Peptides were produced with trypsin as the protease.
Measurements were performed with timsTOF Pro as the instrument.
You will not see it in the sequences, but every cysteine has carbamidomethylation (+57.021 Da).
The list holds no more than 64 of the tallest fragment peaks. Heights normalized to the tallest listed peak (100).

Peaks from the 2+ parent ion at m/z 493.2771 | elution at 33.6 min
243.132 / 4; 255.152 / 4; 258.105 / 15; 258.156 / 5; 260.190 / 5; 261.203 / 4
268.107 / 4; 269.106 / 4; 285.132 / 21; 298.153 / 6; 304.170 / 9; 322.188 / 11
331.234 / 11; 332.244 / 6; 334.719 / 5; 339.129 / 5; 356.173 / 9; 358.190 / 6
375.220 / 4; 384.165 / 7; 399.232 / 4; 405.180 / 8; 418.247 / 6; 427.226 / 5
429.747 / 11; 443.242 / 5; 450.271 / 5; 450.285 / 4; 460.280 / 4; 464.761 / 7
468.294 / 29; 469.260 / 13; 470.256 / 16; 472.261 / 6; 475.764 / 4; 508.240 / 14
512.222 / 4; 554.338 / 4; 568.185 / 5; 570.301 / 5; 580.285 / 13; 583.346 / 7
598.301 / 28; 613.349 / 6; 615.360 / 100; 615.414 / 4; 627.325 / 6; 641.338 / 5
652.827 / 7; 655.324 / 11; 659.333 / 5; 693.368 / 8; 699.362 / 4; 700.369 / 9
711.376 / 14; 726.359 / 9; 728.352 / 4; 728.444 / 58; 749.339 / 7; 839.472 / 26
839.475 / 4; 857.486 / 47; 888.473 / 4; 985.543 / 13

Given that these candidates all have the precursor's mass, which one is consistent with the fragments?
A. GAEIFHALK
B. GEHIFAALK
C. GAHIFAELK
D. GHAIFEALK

Selected: A, GAEIFHALK. Series b and y, matched ions: 9 for A, 4 for B, 5 for C and 6 for D.

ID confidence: 0.99
Peak assignments: 331.23 y3 +ALK, 468.29 y4 +H, 615.36 y5 +F, 728.44 y6 +I, 857.49 y7 +E, 464.76 y8++ +A, 258.11 b3 +GAE, 655.32 b6 +IFH, 726.36 b7 +A, 450.29 y4-H2O, 839.48 y7-H2O, 627.33 a6, 985.54 parent, 243.13 int EI, 285.13 int FH, 322.19 int HAL, 356.17 int FHA